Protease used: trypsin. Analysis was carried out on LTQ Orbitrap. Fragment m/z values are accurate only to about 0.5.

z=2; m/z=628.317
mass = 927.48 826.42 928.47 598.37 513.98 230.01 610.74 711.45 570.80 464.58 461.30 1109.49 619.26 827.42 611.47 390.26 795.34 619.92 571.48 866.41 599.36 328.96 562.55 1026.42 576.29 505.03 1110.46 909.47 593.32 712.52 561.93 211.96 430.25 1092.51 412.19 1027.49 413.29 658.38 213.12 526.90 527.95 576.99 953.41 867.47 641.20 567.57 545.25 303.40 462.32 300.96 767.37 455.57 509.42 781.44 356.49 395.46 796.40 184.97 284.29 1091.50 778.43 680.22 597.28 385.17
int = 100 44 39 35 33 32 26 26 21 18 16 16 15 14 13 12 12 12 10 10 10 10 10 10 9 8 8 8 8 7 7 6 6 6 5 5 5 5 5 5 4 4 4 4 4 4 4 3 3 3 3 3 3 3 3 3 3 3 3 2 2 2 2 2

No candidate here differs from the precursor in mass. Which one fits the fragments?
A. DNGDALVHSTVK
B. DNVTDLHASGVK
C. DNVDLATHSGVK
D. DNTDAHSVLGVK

Final answer: B, DNVTDLHASGVK.

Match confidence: confident
Explained peaks: 390.26 is y4; 461.30 is y5; 598.37 is y6; 711.45 is y7; 826.42 is y8; 927.48 is y9; 464.58 is y9^2+; 1026.42 is y10; 513.98 is y10^2+; 570.80 is y11^2+; 230.01 is b2; 430.25 is b4; 545.25 is b5; 658.38 is b6; 795.34 is b7; 866.41 is b8; 953.41 is b9; 1109.49 is b11; 909.47 is y9-H2O; 211.96 is b2-H2O; 412.19 is b4-H2O; 641.20 is b6-NH3; 778.43 is b7-NH3; 1091.50 is b11-H2O; 1092.51 is b11-NH3; 767.37 is a7; 619.26 is p-H2O^2+; 462.32 is y5 M+1; 599.36 is y6 M+1; 712.52 is y7 M+1; 796.40 is b7 M+1; 827.42 is y8 M+1; 867.47 is b8 M+1; 928.47 is y9 M+1; 1027.49 is y10 M+1; 1110.46 is b11 M+1